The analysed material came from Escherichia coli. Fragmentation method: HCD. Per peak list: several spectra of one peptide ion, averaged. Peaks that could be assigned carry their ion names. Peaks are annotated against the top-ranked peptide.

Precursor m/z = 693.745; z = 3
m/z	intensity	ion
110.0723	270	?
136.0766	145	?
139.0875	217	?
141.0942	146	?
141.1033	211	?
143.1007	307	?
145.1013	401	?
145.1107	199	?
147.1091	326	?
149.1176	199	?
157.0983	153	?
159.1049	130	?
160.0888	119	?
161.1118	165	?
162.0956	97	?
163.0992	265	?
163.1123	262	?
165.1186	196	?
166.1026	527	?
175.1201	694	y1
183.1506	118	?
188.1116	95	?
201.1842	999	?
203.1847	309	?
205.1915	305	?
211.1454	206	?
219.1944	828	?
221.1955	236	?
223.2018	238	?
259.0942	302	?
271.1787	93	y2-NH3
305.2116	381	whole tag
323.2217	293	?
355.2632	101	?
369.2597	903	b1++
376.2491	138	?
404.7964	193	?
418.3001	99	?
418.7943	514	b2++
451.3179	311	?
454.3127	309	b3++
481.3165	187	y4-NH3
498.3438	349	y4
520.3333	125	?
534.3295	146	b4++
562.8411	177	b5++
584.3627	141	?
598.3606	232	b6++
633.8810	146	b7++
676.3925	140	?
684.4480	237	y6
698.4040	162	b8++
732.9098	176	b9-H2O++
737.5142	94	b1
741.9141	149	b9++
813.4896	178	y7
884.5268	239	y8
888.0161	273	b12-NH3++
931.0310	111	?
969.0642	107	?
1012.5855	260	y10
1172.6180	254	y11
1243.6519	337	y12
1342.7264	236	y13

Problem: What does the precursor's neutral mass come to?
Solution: M = (m/z − 1.00728) × 3 = 2078.213 Da.

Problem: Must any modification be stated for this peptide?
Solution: Yes. Modification entry: an iTRAQ 8-plex tag on the N-terminus, an iTRAQ 8-plex tag on K1 and carbamidomethylation on C4.

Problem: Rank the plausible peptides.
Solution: [+304.2054]-K[+304.2054]VAC[+57.0215]GAAESVPLIR (prob. 0.99)